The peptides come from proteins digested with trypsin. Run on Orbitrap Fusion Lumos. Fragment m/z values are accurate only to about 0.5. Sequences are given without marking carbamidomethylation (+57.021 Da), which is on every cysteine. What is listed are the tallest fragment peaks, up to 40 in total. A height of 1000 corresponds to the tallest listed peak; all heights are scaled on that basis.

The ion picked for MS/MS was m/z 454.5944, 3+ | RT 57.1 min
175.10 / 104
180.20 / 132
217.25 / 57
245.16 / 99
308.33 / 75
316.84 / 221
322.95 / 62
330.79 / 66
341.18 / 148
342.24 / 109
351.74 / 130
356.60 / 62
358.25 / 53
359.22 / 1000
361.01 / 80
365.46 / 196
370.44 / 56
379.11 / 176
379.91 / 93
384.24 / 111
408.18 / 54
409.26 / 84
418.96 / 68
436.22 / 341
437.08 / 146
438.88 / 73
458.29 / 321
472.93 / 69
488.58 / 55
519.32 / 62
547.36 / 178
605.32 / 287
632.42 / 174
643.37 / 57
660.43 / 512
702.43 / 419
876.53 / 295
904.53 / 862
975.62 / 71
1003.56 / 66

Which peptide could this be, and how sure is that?
NLRYLPFVPSR (very strong)

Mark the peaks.
175.10 -> y1, 180.20 -> y3++, 245.16 -> y2-NH3, 330.79 -> b5++, 341.18 -> y3-H2O, 351.74 -> y6++, 359.22 -> y3, 370.44 -> b6-H2O++, 379.11 -> b6++ or y9+++, 384.24 -> b3, 408.18 -> y7++, 458.29 -> y4, 519.32 -> a4, 547.36 -> b4, 605.32 -> y5, 632.42 -> a5, 643.37 -> b5-NH3, 660.43 -> b5, 702.43 -> y6, 876.53 -> a7, 904.53 -> b7, 1003.56 -> b8

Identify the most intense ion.
That peak, m/z 359.22, is y3: the last 3 residues (PSR), charge 1+.